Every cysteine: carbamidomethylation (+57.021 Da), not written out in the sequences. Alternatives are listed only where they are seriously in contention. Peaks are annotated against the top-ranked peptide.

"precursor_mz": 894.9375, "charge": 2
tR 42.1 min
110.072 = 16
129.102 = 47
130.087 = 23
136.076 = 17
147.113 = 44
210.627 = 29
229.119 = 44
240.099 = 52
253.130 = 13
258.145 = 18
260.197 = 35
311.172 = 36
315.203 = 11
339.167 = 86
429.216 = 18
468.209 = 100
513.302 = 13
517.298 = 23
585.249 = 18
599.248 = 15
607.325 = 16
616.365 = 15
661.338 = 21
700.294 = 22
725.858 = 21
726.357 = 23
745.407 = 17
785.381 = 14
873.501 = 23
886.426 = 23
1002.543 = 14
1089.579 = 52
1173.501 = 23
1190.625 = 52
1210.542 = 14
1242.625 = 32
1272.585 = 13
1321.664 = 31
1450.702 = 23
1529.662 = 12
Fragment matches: [(147.113, "y1"), (260.197, "y2"), (517.298, "y4"), (616.365, "y5"), (745.407, "y6"), (873.501, "y7"), (1002.543, "y8"), (1089.579, "y9"), (1190.625, "y10"), (1321.664, "y11"), (661.338, "y11 2+"), (1450.702, "y12"), (725.858, "y12 2+"), (240.099, "b2"), (339.167, "b3"), (468.209, "b4"), (599.248, "b5"), (700.294, "b6"), (1173.501, "b10"), (1272.585, "b11"), (1529.662, "b13"), (129.102, "y1-H2O"), (130.087, "y1-NH3"), (311.172, "a3"), (886.426, "p-NH3 2+"), (229.119, "internal VE"), (258.145, "internal EK"), (726.357, "y12 2+ 13C")]
Sequence: (-17.03)-QQVEMTSEKEVQELK
Estimated confidence: 0.99
Other contenders: none
Modified residues: cyclisation to pyroglutamate on the N-terminus
Precursor mass error: -0.4 ppm
Intensity explained: 81%
Bonds covered: 12 of 14
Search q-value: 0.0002
Precursor neutral mass: 1787.860 Da
Order not fixed by the main ion series: Q1-Q2, Q12-E13

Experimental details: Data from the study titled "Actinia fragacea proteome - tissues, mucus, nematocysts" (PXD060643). The sample analysed here came from Actinia fragacea. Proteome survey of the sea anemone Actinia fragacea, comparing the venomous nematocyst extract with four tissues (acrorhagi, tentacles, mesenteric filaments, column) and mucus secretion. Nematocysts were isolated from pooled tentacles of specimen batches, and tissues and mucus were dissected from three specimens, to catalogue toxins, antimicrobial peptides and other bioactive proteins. Conditions of this sample: extract: SDT buffer protein extract, trypsin digest. Proteins were cut into peptides with trypsin. Instrument: Q Exactive HF; fragmentation: HCD.